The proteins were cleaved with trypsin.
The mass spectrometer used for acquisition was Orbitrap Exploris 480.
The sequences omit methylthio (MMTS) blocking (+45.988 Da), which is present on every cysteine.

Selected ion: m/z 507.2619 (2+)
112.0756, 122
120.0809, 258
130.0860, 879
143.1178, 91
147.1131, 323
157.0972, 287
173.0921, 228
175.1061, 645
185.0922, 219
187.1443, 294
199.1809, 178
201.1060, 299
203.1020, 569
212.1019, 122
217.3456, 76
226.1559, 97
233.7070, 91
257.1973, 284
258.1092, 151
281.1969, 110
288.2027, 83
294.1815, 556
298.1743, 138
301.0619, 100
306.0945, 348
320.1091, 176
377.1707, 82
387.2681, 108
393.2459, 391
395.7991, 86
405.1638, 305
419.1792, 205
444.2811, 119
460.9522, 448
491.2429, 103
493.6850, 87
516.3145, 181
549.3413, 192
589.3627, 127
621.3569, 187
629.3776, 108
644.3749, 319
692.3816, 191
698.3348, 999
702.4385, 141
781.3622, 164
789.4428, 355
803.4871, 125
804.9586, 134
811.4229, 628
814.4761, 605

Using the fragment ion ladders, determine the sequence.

Precursor at m/z 507.2619 and 2+, hence neutral mass 1012.509 Da.

y ladder as read from the C-terminus, with water plus a proton (19.018) as the base:
y1 147.1131: +128.0953 = K
y2 294.1815: +147.0684 = F
y3 393.2459: +99.0644 = V
y 549.3413: +156.0954 = perhaps R, or G + V (order unknown)
y 698.3348: +148.9935 = C(+45.99)
y 811.4229: +113.0881 = L/I
Going from the last y ion to the whole peptide (MH+): 202.09 = perhaps A + M, or T + T (order unknown)

Combined: [202.09 Da]LC[156.0954 Da]VFK. These steps give only the mass of each gap. L = Leu or Ile.

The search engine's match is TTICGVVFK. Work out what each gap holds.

The gap of 202.09 is TT, calculated 202.095.
The gap of 156.0954 is GV, calculated 156.090.
The peptide's calculated mass is 1012.509 Da.

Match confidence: firm, 99%
Peak assignments:
m/z 120.0809: imm. F
m/z 130.0860: y1-NH3
m/z 147.1131: y1
m/z 157.0972: int(GV)
m/z 175.1061: a2
m/z 185.0922: b2-H2O
m/z 203.1020: b2
m/z 294.1815: y2
m/z 298.1743: b3-H2O
m/z 306.0945: int(CGV)
m/z 320.1091: int(ICG)
m/z 393.2459: y3
m/z 405.1638: int(CGVV)
m/z 419.1792: int(ICGV)
m/z 549.3413: y5
m/z 698.3348: y6
m/z 811.4229: y7